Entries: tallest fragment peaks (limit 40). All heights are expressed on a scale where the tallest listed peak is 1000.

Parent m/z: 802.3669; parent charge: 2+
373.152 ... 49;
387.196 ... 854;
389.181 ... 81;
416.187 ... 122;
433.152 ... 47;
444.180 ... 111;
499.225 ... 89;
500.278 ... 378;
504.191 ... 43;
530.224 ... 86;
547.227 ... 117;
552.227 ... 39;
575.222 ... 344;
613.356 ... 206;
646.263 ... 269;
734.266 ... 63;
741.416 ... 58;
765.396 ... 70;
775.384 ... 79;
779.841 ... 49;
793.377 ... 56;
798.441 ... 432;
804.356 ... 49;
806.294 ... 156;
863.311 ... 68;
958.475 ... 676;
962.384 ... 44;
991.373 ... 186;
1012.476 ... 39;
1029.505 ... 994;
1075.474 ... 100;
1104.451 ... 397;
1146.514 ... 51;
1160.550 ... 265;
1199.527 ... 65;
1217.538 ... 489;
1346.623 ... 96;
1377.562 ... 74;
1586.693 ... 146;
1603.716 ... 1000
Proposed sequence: AADWMAC[+57.0215]GQIIPDR (99%)
Modified residues: carbamidomethylation on C7
Elemental formula: C68H106N20O21S2
Explained intensity: 87%
Cleavages seen: 9 of 13
Fragment ions: 387.196 = y_3; 416.187 = a_4; 433.152 = int(DWM); 444.180 = b_4; 500.278 = y_4; 504.191 = int(ADWM); 547.227 = a_5; 575.222 = b_5; 613.356 = y_5; 646.263 = b_6; 741.416 = y_6; 798.441 = y_7; 806.294 = b_7; 863.311 = b_8; 958.475 = y_8; 991.373 = b_9; 1012.476 = y_9-NH3; 1029.505 = y_9; 1104.451 = b_10; 1160.550 = y_10; 1199.527 = b_11-H2O; 1217.538 = b_11; 1346.623 = y_11; 1603.716 = p

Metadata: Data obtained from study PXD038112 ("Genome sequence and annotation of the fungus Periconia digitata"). The sample comes from Periconia digitata. Sample conditions: strain: Y3 (CNCM I-4278); material: mycelium. Proteolysis: trypsin. Acquisition was done on timsTOF Pro.